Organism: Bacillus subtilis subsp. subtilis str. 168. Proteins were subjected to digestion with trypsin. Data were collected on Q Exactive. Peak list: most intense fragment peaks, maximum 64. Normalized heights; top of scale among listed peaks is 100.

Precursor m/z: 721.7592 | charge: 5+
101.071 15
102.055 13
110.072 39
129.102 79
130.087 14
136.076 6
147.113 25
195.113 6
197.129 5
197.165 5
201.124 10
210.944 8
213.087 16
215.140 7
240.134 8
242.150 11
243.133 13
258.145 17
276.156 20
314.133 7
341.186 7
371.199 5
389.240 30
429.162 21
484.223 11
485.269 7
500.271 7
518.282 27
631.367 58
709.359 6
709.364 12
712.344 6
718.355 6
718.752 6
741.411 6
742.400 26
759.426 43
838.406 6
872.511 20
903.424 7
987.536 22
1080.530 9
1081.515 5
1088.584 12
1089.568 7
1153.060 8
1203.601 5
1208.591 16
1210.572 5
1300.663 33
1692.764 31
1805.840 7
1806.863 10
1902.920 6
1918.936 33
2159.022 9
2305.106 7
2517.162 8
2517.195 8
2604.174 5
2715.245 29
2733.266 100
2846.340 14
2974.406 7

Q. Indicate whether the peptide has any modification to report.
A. No, nothing to report.

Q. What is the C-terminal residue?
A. Lysine, written K.

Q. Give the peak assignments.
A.
147.11,y_1 +K
276.16,y_2 +E
389.24,y_3 +L
518.28,y_4 +E
631.37,y_5 +L
759.43,y_6 +Q
872.51,y_7 +L
987.54,y_8 +D
1088.58,y_9 +T
1203.60,y_10 +D
1300.66,y_11 +P
485.27,b_4
709.36,b_6 +SH
838.41,b_7 +E
484.22,b_8(2+) +E
1080.53,b_9 +L
1208.59,b_10 +Q
1692.76,b_14
1805.84,b_15 +L
903.42,b_15(2+)
1918.94,b_16 +L
2305.11,b_19 +KEE
1153.06,b_19(2+)
2517.20,b_21 +PD
2733.27,b_23 +TD
2846.34,b_24 +L
2974.41,b_25 +Q
129.10,y_1-H2O
130.09,y_1-NH3
258.15,y_2-H2O
500.27,y_4-H2O
741.41,y_6-H2O
742.40,y_6-NH3
2159.02,b_18-NH3
2715.25,b_23-H2O
718.36,precursor-NH3(5+)
213.09,internal PD
215.14,internal EL-CO
242.15,internal LQ
243.13,internal EL
314.13,internal PDT
429.16,internal PDTD
101.07,Q immonium
102.06,E immonium
110.07,H immonium

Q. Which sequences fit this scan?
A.
#1 KLNESHEELQMTHDLLKEEPDTDLQLELEK (near certain, 99%)

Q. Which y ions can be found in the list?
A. y1, y2, y3, y4, y5, y6, y7, y8, y9, y10 and y11.